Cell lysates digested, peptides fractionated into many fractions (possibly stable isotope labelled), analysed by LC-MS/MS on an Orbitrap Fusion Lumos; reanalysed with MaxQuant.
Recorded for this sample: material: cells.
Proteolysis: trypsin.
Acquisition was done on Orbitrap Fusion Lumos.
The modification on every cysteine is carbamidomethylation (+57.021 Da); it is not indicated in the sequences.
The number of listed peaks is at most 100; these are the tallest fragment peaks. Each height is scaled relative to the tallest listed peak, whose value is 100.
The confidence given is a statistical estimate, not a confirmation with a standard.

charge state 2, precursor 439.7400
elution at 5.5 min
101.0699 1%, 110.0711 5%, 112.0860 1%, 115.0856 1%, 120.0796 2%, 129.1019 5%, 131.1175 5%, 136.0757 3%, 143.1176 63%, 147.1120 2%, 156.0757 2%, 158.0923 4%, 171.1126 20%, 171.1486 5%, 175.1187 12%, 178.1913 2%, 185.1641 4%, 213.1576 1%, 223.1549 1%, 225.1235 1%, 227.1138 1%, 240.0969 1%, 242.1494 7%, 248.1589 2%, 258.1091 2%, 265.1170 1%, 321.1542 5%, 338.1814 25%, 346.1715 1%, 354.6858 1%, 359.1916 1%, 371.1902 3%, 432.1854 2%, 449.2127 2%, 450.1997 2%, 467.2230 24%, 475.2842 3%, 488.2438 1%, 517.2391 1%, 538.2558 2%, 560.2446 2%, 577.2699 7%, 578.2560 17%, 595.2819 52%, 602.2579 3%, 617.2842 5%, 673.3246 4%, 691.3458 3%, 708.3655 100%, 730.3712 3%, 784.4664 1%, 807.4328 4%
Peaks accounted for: Q immonium 101.0699, R-17 immonium 112.0860, Y immonium 136.0757, a2 143.1176, y1-17 158.0923, b2 171.1126, y1 175.1187, int(VL-28) 185.1641, int(VL) 213.1576, int(QE-18) 240.0969, int(LQ) 242.1494, int(QE) 258.1091, y2-17 321.1542, y2 338.1814, y5-17^2+ 346.1715, y5^2+ 354.6858, int(LQE) 371.1902, y3-18 449.2127, y3-17 450.1997, y3 467.2230, y4-18 577.2699, y4-17 578.2560, y4 595.2819, y5-17 691.3458, y5 708.3655, y6 807.4328
Peptide: AVLQEYR
Probability: 99%
Next best: none
Mods: none
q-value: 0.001
Order not fixed by the main ion series: none